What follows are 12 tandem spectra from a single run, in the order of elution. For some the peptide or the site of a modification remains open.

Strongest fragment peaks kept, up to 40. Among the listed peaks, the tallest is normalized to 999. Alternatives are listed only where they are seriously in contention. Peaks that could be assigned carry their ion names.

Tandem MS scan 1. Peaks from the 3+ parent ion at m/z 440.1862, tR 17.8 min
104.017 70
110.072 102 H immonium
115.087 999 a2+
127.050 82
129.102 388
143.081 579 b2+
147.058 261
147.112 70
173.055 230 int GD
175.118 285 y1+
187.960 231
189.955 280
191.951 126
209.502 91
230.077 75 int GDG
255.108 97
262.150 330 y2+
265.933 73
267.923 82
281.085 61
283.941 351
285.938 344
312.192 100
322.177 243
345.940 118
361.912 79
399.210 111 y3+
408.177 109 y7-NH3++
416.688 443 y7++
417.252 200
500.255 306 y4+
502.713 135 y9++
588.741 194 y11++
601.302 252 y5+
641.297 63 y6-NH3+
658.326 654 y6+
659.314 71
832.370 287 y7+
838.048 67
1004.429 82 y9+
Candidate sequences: {"AAGDGDC(+71.04)GTTHSR": "90%"}

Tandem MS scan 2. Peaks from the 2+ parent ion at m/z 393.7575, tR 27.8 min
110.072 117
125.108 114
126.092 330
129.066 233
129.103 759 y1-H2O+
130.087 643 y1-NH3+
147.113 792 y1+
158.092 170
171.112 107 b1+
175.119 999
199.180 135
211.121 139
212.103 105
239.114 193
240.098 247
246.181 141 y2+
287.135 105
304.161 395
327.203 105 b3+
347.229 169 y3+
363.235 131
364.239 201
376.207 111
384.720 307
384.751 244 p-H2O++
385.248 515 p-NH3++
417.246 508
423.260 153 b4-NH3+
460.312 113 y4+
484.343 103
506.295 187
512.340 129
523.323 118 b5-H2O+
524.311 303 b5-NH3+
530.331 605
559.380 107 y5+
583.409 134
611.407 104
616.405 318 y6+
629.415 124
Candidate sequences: {"(+42.01)-KGVITVK": "90%"}

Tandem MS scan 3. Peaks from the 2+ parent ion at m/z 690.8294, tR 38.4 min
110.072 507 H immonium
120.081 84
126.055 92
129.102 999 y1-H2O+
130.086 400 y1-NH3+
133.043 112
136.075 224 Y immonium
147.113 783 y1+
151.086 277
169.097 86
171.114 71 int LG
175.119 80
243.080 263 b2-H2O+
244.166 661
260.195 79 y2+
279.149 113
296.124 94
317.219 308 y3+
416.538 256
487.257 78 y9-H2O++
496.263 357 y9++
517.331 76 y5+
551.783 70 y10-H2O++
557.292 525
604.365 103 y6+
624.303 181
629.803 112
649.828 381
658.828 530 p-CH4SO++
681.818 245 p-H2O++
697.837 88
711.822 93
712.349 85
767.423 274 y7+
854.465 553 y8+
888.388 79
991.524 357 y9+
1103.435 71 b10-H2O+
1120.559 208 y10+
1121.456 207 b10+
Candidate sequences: {"(+42.01)-M(+15.99)AEHSYSSLGLK": "80%"}

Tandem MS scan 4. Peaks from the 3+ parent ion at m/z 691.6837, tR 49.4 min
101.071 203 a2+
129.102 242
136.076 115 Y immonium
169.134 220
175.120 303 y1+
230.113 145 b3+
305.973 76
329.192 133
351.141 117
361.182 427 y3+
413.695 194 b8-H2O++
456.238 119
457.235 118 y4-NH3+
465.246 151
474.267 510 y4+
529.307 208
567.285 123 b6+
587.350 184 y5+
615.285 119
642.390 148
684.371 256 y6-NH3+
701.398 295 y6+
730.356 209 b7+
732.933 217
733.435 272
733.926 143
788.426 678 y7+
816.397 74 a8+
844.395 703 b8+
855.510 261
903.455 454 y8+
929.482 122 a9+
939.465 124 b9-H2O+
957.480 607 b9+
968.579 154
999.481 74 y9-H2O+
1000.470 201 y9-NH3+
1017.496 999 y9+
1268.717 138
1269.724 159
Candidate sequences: {"GATLSHYNIVNN(+0.98)SNILGER": "98%"}

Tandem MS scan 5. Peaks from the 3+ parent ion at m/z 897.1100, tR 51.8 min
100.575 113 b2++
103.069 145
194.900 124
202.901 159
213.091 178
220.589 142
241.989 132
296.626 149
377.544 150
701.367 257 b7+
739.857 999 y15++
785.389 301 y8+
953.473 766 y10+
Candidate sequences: {"AKAAEMVPDLPSPPMEAPAPASNPSGR picked at isotope +1": "60%"}

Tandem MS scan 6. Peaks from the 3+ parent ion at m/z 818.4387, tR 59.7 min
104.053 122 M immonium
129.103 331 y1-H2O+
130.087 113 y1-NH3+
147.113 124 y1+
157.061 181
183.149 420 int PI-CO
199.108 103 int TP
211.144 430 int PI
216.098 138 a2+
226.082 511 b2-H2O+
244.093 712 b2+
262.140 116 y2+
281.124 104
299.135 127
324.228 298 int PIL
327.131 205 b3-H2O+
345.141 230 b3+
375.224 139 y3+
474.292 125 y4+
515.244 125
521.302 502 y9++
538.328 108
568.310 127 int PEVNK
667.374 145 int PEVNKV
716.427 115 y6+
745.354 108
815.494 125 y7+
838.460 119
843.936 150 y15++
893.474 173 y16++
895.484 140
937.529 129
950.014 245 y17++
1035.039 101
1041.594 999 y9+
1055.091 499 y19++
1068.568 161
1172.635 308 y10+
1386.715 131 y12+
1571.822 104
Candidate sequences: {"(+42.01)-SNTPILVDGKDVMPEVNKVLDK": "85%"}

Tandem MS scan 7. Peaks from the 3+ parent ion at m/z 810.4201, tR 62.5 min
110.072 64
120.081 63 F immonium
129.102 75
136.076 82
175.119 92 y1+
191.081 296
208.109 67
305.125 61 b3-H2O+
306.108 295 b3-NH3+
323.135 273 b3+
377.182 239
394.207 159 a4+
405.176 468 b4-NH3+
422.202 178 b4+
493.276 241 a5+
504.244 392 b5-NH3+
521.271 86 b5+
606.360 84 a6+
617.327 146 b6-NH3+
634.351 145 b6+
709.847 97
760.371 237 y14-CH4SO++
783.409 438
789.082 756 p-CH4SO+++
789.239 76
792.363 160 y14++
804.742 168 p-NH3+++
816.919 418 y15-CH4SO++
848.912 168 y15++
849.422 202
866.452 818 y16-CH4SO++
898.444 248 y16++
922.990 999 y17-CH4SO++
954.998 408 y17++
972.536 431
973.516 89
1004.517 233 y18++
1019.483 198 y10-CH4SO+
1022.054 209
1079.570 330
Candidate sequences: {"KGDVVIVLTGWRPGSGFTNTM(+15.99)R with a sodium ion in place of a proton (+21.982 Da); the site is not settled": "35%"}

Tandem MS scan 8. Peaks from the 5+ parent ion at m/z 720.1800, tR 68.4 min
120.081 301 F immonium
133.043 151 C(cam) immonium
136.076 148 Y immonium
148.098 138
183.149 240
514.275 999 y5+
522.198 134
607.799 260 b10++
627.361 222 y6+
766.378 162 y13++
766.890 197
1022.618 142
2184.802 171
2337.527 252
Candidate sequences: {"KGHELVNIYC(+57.02)PIVVSNAGLFNTYEHLLPGNAR picked at isotope +1": "50%"}

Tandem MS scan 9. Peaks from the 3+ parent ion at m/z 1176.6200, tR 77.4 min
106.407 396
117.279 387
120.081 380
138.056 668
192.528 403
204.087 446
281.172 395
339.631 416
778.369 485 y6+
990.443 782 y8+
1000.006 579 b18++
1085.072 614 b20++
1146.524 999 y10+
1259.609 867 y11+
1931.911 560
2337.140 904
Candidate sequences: {"VSALEVEWHLLAHPSITDVAVIGVPDMTWGQR picked at isotope +1": "60%"}

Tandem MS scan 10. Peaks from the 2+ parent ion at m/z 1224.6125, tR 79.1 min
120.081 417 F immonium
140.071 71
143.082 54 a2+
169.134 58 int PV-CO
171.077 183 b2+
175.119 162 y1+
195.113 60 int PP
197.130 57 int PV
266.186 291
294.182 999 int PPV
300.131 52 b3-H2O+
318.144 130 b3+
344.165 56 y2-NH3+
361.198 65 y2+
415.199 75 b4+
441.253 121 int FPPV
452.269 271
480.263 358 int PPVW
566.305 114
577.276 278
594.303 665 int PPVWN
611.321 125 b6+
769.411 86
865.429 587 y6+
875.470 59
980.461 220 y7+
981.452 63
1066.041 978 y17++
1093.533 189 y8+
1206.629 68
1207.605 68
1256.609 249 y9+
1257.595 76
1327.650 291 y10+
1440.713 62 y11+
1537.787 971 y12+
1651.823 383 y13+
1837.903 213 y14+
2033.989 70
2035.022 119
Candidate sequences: {"(+42.01)-GAFPPVWNPIAYLDYNNLWR": "85%"}

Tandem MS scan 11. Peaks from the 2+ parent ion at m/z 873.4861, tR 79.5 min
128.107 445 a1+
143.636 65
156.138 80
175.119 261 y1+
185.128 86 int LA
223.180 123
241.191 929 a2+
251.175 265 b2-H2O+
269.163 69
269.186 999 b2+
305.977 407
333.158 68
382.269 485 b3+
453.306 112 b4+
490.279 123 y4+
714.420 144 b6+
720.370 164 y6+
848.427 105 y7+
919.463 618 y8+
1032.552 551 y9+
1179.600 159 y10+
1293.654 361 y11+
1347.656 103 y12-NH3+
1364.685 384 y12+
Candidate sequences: {"(+42.01)-ILLANFLAQTEALMR": "85%"}

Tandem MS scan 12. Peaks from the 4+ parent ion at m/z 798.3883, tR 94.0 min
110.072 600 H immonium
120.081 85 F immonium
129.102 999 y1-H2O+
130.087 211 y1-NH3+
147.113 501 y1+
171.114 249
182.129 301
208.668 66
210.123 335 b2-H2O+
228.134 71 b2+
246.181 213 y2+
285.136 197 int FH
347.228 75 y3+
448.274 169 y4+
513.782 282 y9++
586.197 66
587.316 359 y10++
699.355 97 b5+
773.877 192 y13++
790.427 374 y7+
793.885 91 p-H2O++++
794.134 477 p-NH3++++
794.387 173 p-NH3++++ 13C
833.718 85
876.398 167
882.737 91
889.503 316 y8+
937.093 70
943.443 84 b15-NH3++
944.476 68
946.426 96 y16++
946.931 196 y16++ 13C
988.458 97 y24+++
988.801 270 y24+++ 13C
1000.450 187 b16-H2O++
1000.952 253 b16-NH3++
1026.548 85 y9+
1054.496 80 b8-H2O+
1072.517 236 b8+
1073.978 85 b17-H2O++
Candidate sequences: {"(+42.01)-GKWERPFEVKDTEEEDFHVDQVTTVK": "90%"}

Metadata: The sample analysed here came from Homo sapiens. Protease for the digest: trypsin. Recorded on Q Exactive HF.